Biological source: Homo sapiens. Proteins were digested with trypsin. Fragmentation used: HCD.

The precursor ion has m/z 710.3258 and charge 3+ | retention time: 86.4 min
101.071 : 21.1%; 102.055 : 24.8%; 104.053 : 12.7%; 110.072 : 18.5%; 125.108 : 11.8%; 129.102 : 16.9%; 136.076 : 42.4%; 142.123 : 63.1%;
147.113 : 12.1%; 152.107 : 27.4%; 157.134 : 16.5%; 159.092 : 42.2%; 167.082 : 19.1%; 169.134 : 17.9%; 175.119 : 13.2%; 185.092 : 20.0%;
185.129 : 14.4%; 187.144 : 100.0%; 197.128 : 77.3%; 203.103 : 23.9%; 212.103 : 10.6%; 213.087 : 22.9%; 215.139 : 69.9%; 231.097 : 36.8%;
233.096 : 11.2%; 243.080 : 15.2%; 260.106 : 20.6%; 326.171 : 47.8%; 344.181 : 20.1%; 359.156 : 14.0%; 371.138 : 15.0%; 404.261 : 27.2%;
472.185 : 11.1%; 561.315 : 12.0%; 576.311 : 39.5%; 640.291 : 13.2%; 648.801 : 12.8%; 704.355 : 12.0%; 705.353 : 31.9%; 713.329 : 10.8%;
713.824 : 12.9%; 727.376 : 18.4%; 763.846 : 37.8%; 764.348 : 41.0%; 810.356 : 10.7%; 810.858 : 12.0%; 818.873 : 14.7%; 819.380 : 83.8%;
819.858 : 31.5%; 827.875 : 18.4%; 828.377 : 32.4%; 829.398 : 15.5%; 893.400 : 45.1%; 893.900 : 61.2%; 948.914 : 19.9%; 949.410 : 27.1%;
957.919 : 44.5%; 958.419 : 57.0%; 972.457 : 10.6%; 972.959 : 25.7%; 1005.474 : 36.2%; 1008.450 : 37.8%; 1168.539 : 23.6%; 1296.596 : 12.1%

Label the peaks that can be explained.
187.144 is a2; 197.128 is b2-H2O; 215.139 is b2; 893.900 is y14++ iso1; 958.419 is y15++ iso1; 326.171 is b3-H2O; 893.400 is y14++; 957.919 is y15++; 136.076 is imm Y; 159.092 is imm W; 764.348 is y12++ iso1; 576.311 is y5; 763.846 is y12++; 1008.450 is y16++; 231.097 is int(TE); 1005.474 is y8; 828.377 is y13++ iso1; 705.353 is y6; 404.261 is y3; 949.410 is y15-NH3++; 102.055 is imm E; 203.103 is int(TE-CO); 1168.539 is y9; 213.087 is int(TE-H2O); 101.071 is imm Q; 260.106 is int(MQ); 344.181 is b3; 948.914 is y15-H2O++; 827.875 is y13++; 129.102 is y1-H2O; 818.873 is y13-H2O++; 359.156 is int(QTE); 640.291 is y10-NH3++; 648.801 is y10++; 104.053 is imm M; 147.113 is y1; 1296.596 is y10; 713.329 is y11++

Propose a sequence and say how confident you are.
LTEMQTEQYWNEGDRTK - firm, 99%

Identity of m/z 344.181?
The peak at m/z 344.181 is the ion b3, which here means the first 3 residues (LTE), charge 1+.

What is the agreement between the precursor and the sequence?
Calculated m/z: 710.3250; error: +1.1 ppm.